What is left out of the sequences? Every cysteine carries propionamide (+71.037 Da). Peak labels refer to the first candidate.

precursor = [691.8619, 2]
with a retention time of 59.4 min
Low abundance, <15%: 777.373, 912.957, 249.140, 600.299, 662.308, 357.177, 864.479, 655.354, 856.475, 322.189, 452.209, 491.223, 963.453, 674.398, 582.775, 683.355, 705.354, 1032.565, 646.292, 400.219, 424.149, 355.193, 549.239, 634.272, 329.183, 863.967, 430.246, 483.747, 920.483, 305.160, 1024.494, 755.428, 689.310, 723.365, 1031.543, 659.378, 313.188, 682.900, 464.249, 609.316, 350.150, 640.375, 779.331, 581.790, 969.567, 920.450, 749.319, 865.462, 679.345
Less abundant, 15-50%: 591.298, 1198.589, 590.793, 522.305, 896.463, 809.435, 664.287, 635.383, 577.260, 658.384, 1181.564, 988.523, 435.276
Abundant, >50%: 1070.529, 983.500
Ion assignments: 322.189 -> y2; 435.276 -> y3; 522.305 -> y4; 635.383 -> y5; 809.435 -> y6; 896.463 -> y7; 983.500 -> y8; 1070.529 -> y9; 1198.589 -> y10; 313.188 -> b3; 400.219 -> b4; 305.160 -> y2-NH3; 483.747 -> y8-NH3²⁺; 1181.564 -> y10-NH3; 590.793 -> y10-H2O²⁺; 683.355 -> p-NH3²⁺; 329.183 -> internal LQS; 591.298 -> y10-H2O²⁺+i
Candidate sequences:
- ALQSSSCLSLFR, probability 99%
Mods: only the fixed ones; Monoisotopic mass: 1381.7024 Da; Neutral mass: 1381.709 Da; Specificity: one end was not made by the enzyme

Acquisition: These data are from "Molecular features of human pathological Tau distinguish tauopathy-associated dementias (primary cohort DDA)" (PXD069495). Biological source: Homo sapiens. Sample conditions: material: cerebral cortex; clinical group: chronic traumatic encephalopathy; extract: sarkosyl-insoluble fraction. The protein sample was treated with trypsin for digestion. Recorded on timsTOF Pro.